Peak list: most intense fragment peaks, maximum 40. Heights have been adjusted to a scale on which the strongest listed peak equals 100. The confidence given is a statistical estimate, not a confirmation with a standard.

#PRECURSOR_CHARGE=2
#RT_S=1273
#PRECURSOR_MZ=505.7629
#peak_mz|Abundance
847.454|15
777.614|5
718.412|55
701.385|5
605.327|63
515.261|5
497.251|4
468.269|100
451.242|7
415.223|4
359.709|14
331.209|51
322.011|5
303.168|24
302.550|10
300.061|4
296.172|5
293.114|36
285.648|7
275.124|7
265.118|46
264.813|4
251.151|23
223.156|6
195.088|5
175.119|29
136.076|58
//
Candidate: YELHHGVR
Est. probability: 0.99
Mass error: +1.9 ppm | Order taken from the database: G6-V7
Fragment annotation: {"136.076": "imm(Y)", "175.119": "y1", "195.088": "HG internal", "223.156": "LH-CO internal", "251.151": "LH internal", "265.118": "a2", "275.124": "HH internal", "293.114": "b2", "303.168": "y5 2+", "331.209": "y3", "359.709": "y6 2+", "415.223": "y7-H2O 2+", "451.242": "y4-NH3", "468.269": "y4", "497.251": "precursor-NH3 2+", "605.327": "y5", "701.385": "y6-NH3", "718.412": "y6", "847.454": "y7"}

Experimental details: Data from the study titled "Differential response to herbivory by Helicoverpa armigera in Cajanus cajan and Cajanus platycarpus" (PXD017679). The material is from Cajanus cajan. The sample: material: leaf. The proteins underwent trypsin digestion. Acquired on Q Exactive HF.